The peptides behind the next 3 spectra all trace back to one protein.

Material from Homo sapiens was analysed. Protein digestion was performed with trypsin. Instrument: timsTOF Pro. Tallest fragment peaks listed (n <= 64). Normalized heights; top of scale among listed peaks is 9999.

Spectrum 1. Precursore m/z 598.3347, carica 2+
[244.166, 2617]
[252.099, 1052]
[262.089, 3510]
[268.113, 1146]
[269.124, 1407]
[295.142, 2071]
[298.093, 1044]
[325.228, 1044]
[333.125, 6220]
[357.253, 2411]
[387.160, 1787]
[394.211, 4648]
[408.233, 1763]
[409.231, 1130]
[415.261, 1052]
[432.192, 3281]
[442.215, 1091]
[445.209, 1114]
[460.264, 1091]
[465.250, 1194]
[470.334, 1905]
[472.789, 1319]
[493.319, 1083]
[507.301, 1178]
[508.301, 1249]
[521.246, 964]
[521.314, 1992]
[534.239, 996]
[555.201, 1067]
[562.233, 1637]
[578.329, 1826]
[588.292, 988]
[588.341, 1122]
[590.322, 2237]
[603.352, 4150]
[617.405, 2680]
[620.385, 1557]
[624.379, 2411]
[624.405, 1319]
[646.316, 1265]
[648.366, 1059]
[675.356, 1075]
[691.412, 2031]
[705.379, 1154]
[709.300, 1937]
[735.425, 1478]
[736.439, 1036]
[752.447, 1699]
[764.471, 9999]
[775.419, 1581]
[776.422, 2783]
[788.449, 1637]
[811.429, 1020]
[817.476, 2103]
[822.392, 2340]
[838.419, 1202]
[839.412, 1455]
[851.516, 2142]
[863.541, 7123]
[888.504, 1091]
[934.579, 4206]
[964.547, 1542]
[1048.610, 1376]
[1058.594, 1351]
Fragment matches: y2 = 244.166 | b2 = 262.089 | b3-CH4SO = 269.124 | b3 = 333.125 | y3 = 357.253 | int. VFF = 394.211 | int. FFL = 408.233 | b4 = 432.192 | int. AVFF = 465.250 | y4 = 470.334 | int. VFFL = 507.301 | int. FFLL = 521.314 | b5-NH3 = 562.233 | y5 = 617.405 | b6-NH3 = 709.300 | y6 = 764.471 | b7-CH4SO = 775.419 | b7-NH3 = 822.392 | b7 = 839.412 | y7 = 863.541 | b8-CH4SO = 888.504 | y8 = 934.579 | y9 = 1048.610
Rank 1: M(+15.99)NAVFFLLPK [99%]

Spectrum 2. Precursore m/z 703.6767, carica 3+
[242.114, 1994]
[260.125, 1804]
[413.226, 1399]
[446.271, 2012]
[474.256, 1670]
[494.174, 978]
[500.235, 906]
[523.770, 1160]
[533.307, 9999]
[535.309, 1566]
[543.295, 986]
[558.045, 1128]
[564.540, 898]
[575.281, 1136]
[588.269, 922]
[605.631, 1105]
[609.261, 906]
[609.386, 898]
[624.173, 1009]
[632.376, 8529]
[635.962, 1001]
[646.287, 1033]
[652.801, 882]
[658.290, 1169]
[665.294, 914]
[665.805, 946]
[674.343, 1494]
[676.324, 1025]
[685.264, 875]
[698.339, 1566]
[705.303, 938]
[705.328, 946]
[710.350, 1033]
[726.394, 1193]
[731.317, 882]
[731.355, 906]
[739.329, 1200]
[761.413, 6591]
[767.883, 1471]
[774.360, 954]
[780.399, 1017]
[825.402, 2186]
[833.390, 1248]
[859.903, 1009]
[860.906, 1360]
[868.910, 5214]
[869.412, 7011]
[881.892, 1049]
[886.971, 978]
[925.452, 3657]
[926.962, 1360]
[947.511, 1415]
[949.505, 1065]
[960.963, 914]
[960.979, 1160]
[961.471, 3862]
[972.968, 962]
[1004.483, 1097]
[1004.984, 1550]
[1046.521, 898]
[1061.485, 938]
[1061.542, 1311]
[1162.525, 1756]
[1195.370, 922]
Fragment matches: b3-H2O = 242.114 | b3 = 260.125 | y4 = 446.271 | y8^2+ = 474.256 | y5 = 533.307 | y6 = 632.376 | b12-H2O^2+ = 665.805 | b13^2+ = 739.329 | y7 = 761.413 | y13^2+ = 767.883 | y14^2+ = 825.402 | y15-H2O^2+ = 859.903 | y15^2+ = 868.910 | y15^2+ iso1 = 869.412 | y16^2+ = 925.452 | y8 = 947.511 | y17^2+ = 960.963 | y18^2+ = 1004.483 | y18^2+ iso1 = 1004.984 | y9 = 1061.542 | b11 = 1162.525
Rank 1: TSALSDETKN(+0.98)NWEVSALSR [90%]

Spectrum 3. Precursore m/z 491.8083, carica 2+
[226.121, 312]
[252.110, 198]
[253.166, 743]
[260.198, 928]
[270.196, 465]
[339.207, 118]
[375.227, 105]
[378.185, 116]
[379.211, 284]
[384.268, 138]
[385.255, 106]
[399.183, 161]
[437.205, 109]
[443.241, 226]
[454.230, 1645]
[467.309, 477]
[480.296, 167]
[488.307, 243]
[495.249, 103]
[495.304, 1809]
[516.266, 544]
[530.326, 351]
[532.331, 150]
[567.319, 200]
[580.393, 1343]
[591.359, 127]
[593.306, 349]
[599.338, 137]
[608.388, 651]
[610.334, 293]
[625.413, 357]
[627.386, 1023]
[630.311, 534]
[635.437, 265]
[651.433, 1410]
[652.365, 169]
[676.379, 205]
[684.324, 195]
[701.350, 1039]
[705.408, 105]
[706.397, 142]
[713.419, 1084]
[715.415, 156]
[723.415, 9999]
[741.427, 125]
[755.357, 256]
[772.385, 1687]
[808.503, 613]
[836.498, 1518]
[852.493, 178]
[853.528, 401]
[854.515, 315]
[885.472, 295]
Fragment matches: b2-NH3 = 253.166 | y2 = 260.198 | b2 = 270.196 | y3 = 375.227 | int. PQID = 454.230 | a4 = 467.309 | y4 = 488.307 | b4 = 495.304 | a5 = 580.393 | b5-NH3 = 591.359 | y5-NH3 = 599.338 | b5 = 608.388 | b6-H2O = 705.408 | b6-NH3 = 706.397 | y6 = 713.419 | b6 = 723.415 | a7 = 808.503 | b7 = 836.498 | y7-NH3 = 852.493
Rank 1: IRPQIDLK [99%]

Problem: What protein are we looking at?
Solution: DNA-dependent protein kinase catalytic subunit (PRKDC, P78527).